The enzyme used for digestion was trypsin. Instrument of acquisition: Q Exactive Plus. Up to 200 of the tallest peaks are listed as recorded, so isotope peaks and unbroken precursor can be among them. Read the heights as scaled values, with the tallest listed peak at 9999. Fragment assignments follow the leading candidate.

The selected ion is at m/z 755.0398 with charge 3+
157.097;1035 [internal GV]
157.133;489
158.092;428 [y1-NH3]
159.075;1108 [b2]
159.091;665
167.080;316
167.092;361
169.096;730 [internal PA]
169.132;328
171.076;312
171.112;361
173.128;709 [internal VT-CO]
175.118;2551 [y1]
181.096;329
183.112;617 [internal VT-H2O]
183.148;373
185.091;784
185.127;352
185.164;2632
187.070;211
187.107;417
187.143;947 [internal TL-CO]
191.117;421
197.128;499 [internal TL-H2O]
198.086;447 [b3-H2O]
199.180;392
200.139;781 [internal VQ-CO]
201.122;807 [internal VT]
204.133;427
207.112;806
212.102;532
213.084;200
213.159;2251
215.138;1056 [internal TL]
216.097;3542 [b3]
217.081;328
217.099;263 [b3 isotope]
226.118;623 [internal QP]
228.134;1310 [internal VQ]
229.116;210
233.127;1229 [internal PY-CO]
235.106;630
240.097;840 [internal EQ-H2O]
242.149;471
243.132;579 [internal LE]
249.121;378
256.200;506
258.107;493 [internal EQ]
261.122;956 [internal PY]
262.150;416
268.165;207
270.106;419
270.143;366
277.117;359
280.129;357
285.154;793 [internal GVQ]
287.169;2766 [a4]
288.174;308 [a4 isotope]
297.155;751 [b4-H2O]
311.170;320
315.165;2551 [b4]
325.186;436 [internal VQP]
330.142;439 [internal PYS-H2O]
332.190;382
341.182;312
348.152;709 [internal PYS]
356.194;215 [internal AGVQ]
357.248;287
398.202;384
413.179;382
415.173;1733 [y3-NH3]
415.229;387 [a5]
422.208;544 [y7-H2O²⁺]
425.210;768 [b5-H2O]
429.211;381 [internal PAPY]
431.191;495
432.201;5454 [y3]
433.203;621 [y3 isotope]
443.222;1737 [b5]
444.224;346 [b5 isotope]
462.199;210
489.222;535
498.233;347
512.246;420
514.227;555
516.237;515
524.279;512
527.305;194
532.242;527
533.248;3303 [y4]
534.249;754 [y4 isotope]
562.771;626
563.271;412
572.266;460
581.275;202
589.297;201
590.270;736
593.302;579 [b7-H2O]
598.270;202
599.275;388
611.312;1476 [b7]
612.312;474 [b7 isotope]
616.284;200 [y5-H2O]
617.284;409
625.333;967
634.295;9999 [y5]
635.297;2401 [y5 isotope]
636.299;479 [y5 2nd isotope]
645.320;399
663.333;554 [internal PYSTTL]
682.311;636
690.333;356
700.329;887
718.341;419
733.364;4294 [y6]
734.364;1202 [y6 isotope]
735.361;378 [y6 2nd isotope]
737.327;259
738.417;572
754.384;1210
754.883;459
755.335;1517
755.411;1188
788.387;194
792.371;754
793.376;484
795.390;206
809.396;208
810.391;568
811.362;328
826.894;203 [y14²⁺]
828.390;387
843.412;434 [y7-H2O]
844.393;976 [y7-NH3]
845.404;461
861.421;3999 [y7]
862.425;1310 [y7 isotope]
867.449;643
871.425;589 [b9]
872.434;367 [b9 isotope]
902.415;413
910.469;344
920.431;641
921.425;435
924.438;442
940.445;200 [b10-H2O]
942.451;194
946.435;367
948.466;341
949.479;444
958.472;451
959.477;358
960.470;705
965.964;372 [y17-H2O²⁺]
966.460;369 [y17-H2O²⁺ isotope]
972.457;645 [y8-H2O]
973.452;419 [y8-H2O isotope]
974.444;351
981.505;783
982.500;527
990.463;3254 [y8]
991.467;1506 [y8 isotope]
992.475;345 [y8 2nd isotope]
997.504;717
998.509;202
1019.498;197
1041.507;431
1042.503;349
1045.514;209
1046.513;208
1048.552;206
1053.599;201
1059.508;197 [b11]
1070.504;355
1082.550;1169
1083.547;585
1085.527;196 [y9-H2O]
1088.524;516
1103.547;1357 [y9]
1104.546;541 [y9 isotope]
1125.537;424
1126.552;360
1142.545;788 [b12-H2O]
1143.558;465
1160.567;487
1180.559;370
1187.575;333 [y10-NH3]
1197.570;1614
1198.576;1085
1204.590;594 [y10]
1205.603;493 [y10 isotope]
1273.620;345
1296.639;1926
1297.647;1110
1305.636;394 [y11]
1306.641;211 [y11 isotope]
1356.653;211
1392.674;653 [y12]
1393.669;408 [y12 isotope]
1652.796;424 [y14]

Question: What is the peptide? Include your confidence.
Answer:
1) SAGVQPAPYSTTLEQVTTPC[Carbamidomethyl]R | confident

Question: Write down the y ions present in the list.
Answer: y1, y3, y4, y5, y6, y7, y8, y9, y10, y11, y12 and y14.